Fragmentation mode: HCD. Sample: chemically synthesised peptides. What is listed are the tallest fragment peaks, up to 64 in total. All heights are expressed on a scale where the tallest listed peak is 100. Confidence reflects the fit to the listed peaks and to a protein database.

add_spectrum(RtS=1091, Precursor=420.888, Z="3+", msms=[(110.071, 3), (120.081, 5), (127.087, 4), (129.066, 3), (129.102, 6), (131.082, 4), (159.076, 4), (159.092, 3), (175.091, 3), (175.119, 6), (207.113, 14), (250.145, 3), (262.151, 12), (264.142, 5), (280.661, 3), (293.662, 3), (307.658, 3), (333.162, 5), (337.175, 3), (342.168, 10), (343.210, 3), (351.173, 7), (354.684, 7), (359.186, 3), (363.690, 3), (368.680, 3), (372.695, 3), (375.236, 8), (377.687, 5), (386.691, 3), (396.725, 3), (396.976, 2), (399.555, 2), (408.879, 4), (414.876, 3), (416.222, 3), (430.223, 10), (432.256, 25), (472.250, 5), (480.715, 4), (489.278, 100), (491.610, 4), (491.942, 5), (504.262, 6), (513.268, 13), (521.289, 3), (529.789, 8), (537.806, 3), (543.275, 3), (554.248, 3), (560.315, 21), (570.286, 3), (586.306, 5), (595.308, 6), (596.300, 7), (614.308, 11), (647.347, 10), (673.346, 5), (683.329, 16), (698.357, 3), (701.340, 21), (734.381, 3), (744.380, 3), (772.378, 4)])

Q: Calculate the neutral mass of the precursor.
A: The expression (m/z − 1.00728) × 3 evaluates to 1259.642 Da.

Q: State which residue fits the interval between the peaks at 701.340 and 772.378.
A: Between the peaks lies a gap of 71.038, matching alanine (A), for which the residue mass is 71.037.

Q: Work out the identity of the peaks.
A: 175.119 is y1 +R, 262.151 is y2 +S, 375.236 is y3 +L, 432.256 is y4 +G, 489.278 is y5 +G, 560.315 is y6 +A, 280.661 is y6++, 647.347 is y7 +S, 734.381 is y8 +S, 416.222 is y9++ +P, 529.789 is y11++ +RA, 595.308 is y12++ +M, 359.186 is b3 +AMR, 430.223 is b4 +A, 264.142 is b5++ +P, 614.308 is b6 +S, 307.658 is b6++, 701.340 is b7 +S, 351.173 is b7++, 772.378 is b8 +A, 386.691 is b8++, 472.250 is y5-NH3, 586.306 is y12-H2O++, 596.300 is b6-H2O, 683.329 is b7-H2O, 342.168 is b7-H2O++, 377.687 is b8-H2O++, 175.091 is a2, 673.346 is a7, 744.380 is a8, 129.066 is internal AG, 131.082 is internal SA-CO, 159.076 is internal SA

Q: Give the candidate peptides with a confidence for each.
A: AMRAPSSAGGLSR (prob. 0.99)

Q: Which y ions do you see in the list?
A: y1, y2, y3, y4, y5, y6, y7, y8, y9, y11 and y12.

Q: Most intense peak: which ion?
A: m/z 489.278 is identified as y5, representing the last 5 residues (GGLSR), charge 1+.

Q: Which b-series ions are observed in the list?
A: b3, b4, b5, b6, b7 and b8.